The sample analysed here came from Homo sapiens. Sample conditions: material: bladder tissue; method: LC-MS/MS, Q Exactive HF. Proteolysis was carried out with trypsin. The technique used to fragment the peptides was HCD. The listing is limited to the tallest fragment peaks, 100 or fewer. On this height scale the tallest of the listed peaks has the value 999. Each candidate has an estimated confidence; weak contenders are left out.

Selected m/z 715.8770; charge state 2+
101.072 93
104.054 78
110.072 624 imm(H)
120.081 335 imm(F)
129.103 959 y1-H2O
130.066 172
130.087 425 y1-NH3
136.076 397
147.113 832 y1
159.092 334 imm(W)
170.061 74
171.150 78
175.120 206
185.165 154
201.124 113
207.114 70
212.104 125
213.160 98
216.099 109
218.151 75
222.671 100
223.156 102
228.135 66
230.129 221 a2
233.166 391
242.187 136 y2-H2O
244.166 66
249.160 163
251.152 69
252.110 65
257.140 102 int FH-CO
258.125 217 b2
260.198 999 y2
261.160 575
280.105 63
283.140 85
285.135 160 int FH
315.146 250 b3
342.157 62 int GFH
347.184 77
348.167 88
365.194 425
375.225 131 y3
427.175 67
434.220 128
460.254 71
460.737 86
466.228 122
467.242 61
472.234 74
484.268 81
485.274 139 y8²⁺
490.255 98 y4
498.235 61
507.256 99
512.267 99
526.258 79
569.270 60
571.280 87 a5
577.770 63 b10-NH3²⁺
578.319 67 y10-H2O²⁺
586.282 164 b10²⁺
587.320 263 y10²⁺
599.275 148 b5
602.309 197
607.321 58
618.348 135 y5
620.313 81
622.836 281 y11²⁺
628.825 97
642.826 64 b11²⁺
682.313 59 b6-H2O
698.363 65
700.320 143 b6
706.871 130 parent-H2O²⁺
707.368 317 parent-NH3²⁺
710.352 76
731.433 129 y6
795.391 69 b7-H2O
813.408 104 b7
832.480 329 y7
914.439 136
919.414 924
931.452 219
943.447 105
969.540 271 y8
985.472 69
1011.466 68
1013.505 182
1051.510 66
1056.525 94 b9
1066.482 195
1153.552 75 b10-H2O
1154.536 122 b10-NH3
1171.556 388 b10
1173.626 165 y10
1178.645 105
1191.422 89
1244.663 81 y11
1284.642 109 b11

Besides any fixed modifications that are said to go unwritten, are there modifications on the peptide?
No, none.

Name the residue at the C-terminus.
K (lysine).

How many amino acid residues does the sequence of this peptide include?
It contains 12 residues.

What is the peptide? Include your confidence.
1. WAGFHTIKDDIK	99%

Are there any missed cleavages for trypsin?
missed=1; after K8.

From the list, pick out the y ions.
y1, y2, y3, y4, y5, y6, y7, y8, y10 and y11.